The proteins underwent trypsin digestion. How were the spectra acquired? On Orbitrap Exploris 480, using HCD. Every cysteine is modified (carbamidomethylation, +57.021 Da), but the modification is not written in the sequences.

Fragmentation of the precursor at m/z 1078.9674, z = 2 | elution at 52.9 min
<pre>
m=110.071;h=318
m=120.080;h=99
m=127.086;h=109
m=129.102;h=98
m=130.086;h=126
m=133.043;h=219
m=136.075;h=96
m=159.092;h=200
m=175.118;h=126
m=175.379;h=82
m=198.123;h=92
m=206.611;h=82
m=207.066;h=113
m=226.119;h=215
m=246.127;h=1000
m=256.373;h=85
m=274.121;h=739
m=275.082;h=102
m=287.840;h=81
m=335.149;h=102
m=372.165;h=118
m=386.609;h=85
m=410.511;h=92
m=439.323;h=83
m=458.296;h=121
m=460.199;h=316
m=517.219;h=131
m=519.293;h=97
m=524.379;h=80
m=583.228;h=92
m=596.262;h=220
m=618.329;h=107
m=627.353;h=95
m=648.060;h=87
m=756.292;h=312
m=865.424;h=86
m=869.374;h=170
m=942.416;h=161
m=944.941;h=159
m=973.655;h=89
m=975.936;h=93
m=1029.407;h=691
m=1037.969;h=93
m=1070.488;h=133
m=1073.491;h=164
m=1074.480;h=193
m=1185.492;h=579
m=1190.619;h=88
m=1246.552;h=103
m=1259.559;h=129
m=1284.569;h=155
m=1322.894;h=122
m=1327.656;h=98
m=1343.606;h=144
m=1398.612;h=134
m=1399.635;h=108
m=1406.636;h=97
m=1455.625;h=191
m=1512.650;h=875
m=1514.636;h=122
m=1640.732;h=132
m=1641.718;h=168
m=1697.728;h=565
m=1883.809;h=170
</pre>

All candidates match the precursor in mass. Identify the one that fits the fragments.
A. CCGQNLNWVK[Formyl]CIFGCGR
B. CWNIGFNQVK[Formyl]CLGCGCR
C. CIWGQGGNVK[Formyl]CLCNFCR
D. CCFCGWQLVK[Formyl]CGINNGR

Selected: C, CIWGQGGNVK[Formyl]CLCNFCR. Matches among the b and y ions: 3 for A, 2 for B, 18 for C and 2 for D.

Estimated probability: 90%
Peaks accounted for: 120.080: imm F, 133.043: a1+, 159.092: imm W, 175.118: y1+, 246.127: a2+, 274.121: b2+, 275.082: int(CN), 335.149: y2+, 372.165: int(WGQ), 460.199: b3+, 517.219: b4+, 596.262: y4+, 756.292: y5+, 869.374: y6+, 942.416: y15++, 1029.407: y7+, 1185.492: y8+, 1284.569: y9+, 1398.612: y10+, 1455.625: y11+, 1512.650: y12+, 1640.732: y13+, 1697.728: y14+, 1883.809: y15+